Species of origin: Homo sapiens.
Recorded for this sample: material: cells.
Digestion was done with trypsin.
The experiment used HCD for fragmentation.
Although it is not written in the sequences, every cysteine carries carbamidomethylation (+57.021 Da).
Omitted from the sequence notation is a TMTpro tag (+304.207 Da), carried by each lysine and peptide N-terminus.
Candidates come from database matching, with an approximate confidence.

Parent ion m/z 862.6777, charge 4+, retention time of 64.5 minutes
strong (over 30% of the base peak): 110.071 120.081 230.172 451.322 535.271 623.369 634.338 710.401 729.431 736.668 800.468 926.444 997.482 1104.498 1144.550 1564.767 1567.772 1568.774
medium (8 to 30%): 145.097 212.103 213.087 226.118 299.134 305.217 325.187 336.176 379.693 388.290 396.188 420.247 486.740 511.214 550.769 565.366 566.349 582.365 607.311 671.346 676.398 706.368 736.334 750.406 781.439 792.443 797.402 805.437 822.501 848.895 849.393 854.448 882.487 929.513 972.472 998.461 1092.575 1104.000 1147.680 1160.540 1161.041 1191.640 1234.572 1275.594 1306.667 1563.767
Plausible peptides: {"GHGDSVDQLCWHPSNPDLFVTASGDK": 0.99}
PTMs: only the fixed ones
Molecular formula: C138[13C]14H229N37[15N]4O48S
Theoretical neutral mass: 3446.6810 Da
Mass error: +0.2 ppm
Explained intensity: 45%
Cleavages seen: 14 of 25
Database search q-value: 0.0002
Protein: THO complex subunit 3 (THOC3, Q96J01)
Position in protein: 97-122
Taxon: Homo sapiens
Measured neutral mass: 3446.682 Da
Order taken from the database: G1-D4, V6-D7, C10-H12, P13-D17, F19-V20
Marked peaks:
110.071,H immonium
120.081,F immonium
299.134,int PSN
305.217,intact tag
336.176,b_4++
379.693,b_5++
396.188,int PSNP
451.322,y_1+
486.740,b_7++
511.214,int PSNPD
550.769,b_8++
566.349,y_2+
607.311,b_9++
623.369,y_3+
671.346,b_4+
710.401,y_4+
736.334,b_17+++
736.668,b_17+++ 13C
781.439,y_5+
848.895,b_12++
849.393,b_12++ 13C
882.487,y_6+
972.472,b_7+
1104.000,b_17++
1104.498,b_17++ 13C
1160.540,b_18++
1161.041,b_18++ 13C